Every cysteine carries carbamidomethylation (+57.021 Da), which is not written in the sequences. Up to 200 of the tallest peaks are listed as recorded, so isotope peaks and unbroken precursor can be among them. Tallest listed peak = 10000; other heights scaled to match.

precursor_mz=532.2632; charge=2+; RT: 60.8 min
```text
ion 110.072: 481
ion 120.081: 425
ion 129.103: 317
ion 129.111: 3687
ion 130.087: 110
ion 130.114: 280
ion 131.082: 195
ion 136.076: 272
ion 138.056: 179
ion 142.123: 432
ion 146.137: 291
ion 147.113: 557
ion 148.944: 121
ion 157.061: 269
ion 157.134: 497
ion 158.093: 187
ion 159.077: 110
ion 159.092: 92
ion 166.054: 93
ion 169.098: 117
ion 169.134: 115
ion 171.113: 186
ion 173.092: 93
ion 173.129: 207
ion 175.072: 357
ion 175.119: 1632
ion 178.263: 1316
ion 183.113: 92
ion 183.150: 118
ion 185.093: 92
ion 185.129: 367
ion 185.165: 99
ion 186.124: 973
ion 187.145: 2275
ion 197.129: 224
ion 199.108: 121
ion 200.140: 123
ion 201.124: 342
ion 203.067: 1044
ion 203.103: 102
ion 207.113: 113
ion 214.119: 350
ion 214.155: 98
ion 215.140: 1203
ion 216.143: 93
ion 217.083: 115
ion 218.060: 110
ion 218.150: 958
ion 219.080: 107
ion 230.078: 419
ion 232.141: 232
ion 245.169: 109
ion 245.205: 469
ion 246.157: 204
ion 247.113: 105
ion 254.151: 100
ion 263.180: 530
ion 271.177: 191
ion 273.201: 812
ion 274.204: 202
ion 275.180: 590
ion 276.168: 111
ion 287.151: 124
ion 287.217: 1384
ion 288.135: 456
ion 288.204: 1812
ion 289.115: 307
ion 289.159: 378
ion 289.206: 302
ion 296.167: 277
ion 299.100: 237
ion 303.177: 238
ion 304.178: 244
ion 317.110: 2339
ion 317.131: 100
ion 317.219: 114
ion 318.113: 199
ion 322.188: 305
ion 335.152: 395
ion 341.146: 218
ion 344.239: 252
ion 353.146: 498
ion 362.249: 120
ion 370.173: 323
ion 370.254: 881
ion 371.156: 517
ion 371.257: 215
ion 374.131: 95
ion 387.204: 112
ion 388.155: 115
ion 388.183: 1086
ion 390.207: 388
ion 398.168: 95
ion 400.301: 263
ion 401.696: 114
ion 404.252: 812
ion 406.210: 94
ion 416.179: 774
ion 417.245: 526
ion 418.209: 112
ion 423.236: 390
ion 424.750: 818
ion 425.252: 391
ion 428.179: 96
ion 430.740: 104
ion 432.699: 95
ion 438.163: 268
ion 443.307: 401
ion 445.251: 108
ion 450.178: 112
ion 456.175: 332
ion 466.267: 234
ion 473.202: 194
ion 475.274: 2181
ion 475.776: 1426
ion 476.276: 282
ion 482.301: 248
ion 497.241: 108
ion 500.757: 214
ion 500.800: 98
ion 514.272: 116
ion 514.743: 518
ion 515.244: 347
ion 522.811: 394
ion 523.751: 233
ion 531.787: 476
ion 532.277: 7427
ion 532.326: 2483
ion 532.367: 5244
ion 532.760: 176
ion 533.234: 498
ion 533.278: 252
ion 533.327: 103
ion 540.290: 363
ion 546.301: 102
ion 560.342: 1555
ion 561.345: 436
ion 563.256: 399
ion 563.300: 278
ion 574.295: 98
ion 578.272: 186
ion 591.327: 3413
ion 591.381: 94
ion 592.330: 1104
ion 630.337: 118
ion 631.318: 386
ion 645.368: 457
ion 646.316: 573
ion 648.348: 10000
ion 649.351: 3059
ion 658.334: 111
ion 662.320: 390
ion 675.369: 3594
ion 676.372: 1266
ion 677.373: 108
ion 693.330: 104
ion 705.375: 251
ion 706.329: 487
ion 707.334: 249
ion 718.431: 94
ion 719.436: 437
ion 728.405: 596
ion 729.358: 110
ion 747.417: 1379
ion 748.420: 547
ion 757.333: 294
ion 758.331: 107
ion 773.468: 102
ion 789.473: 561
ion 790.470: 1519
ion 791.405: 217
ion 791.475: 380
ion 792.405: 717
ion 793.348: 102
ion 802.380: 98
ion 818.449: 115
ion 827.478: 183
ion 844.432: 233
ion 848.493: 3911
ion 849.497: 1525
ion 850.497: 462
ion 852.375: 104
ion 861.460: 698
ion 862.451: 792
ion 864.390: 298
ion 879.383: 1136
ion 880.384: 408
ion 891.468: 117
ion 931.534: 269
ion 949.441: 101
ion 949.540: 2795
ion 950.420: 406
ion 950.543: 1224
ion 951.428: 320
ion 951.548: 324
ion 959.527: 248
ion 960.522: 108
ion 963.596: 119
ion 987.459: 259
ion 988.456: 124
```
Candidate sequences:
1) SDNVGPATFR | very high
Modifications: none
Monoisotopic mass: 1062.5094 Da
Bond coverage: 7 of 9
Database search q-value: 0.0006
Protein's organism: Rhizobium etli
Interpreted peaks: F immonium = 120.081, y(1)-17 = 158.093, a(2) = 175.072, y(1) = 175.119, b(2) = 203.067, int(VGP) = 254.151, a(3) = 289.115, y(5)(2+) = 296.167, b(3)-18 = 299.100, y(2)-18 = 304.178, b(3) = 317.110, b(3) M+1 = 318.113, y(2) = 322.188, a(4) = 388.183, b(4)-18 = 398.168, y(3)-17 = 406.210, b(4) = 416.179, y(3) = 423.236, b(5)-17 = 456.175, b(5) = 473.202, prec-17(2+) = 523.751, y(5)-17 = 574.295, y(5) = 591.327, y(5) M+1 = 592.330, y(6)-18 = 630.337, y(6)-17 = 631.318, y(6) = 648.348, y(6) M+1 = 649.351, y(7) = 747.417, y(7) M+1 = 748.420, y(8)-17 = 844.432, y(8) = 861.460

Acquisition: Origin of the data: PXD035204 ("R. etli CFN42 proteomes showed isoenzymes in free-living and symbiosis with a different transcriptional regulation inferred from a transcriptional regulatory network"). Taxonomy: Rhizobium etli CFN 42. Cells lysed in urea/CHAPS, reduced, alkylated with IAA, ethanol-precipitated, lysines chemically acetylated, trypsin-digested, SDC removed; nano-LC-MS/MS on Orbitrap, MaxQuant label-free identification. Peptides were produced with trypsin as the protease. The mass spectrometer used was LTQ, with HCD as the fragmentation method.